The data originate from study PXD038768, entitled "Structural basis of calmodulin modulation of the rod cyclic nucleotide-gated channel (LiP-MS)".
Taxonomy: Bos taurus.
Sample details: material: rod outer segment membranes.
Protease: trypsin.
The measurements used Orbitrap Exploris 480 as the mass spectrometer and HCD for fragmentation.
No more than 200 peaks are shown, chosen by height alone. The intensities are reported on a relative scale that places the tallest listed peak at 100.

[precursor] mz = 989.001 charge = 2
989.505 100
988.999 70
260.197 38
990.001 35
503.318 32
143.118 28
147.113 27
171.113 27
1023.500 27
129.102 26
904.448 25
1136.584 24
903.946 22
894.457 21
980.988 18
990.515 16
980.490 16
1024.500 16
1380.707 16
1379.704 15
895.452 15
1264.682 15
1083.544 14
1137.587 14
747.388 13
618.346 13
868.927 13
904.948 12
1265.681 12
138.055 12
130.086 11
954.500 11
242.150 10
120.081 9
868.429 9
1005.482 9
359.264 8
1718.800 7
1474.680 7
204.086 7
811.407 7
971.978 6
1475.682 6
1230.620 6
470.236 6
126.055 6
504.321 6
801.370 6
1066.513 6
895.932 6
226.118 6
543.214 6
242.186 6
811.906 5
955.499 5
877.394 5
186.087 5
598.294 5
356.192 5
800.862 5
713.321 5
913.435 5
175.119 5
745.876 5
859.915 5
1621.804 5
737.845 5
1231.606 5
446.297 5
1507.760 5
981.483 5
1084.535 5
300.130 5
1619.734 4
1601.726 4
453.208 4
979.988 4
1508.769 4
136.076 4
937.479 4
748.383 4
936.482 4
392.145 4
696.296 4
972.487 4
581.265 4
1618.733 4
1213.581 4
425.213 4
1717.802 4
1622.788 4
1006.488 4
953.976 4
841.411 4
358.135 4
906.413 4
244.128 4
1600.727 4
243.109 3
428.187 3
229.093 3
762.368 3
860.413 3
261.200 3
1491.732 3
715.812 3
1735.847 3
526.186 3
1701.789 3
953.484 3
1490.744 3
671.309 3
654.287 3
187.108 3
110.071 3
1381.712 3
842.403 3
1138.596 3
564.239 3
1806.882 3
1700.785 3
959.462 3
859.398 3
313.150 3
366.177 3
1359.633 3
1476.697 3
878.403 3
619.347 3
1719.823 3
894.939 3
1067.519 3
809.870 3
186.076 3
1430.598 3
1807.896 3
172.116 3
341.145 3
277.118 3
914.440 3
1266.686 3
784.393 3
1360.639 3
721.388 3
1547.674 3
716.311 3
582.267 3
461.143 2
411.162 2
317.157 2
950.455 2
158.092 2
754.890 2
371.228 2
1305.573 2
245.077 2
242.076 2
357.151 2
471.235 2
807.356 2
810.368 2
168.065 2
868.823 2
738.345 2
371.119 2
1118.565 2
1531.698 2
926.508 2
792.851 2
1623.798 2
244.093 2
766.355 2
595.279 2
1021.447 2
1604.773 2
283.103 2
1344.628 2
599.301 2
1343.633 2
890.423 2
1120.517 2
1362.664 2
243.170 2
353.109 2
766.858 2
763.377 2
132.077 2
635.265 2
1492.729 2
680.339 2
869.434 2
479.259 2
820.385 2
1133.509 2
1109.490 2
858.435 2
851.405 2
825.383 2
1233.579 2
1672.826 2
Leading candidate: AVANNQDKLEFEDGSVLK
Estimated probability: 99%
Not ruled out: nothing close
Mods: none; Calculated mass: 1975.9851 Da; Intensity explained: 81%; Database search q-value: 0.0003; Termini: one end was not made by the enzyme; Stretches of unproven order: none
Matched peaks: F immonium 120.081, y1-18 129.102, y1-17 130.086, a2 143.118, y1 147.113, int AN-28 158.092, b2 171.113, b2 13C 172.116, int AN 186.087, int SV 187.108, int NN 229.093, b3 242.150, y2-18 242.186, int NQ 243.109, y2-17 243.170, int QD 244.093, int DK 244.128, int ED 245.077, y2 260.197, y2 13C 261.200, int EF 277.118, int ANN 300.130, b4 356.192, int NNQ 357.151, int NQD 358.135, y3 359.264, int KLE 371.228, int FED 392.145, int ANNQ 428.187, y4 446.297, b5-17 453.208, b5 470.236, b5 13C 471.235, y5 503.318, y5 13C 504.321, b6-17 581.265, b6-17 13C 582.267, b6 598.294, b6 13C 599.301, y6 618.346, y6 13C 619.347, b7-17 696.296, b7 713.321, b13^2+ 737.845, b13^2+ 13C 738.345, y13-17^2+ 745.876, y7 747.388, b14^2+ 766.355, b14^2+ 13C 766.858, b15-18^2+ 800.862, b15-18^2+ 13C 801.370, b15^2+ 809.870, b15^2+ 13C 810.368, y14^2+ 811.407, y14^2+ 13C 811.906, b8 841.411, b16^2+ 859.398, y15-17^2+ 859.915, y15-17^2+ 13C 860.413, y15^2+ 868.429, y15^2+ 13C 868.927, y15^2+ 13C2 869.434, y8 894.457, y16-18^2+ 894.939, y8 13C 895.452, y16^2+ 903.946, y16^2+ 13C 904.448, y16^2+ 13C2 904.948, a9 926.508, b9-18 936.482, b9-17 937.479, y17^2+ 953.484, b9 954.500, b9 13C 955.499, precursor-18^2+ 979.988, precursor-17^2+ 980.490, precursor-17^2+ 13C 980.988, precursor-17^2+ 13C2 981.483, precursor^2+ 988.999, precursor^2+ 13C 989.505, precursor^2+ 13C2 990.001, y9-18 1005.482, y9-18 13C 1006.488, y9 1023.500, y9 13C 1024.500, b10-17 1066.513, b10-17 13C 1067.519, b10 1083.544, y10-18 1118.565, y10 1136.584, y10 13C 1137.587, y10 13C2 1138.596, b11-17 1213.581, b11 1230.620, y11 1264.682, y11 13C 1265.681, y11 13C2 1266.686, y12 1379.704, y12 13C 1380.707, y12 13C2 1381.712, b13 1474.680, b13 13C 1475.682, b13 13C2 1476.697, y13-17 1490.744, y13 1507.760, y13 13C 1508.769, b14 1531.698, b15-18 1600.727, b15-18 13C 1601.726, y14-17 1604.773, b15 1618.733, b15 13C 1619.734, y14 1621.804, b16-17 1700.785, b16-17 13C 1701.789, b16 1717.802, b16 13C 1718.800, y15 1735.847, y16 1806.882, y16 13C 1807.896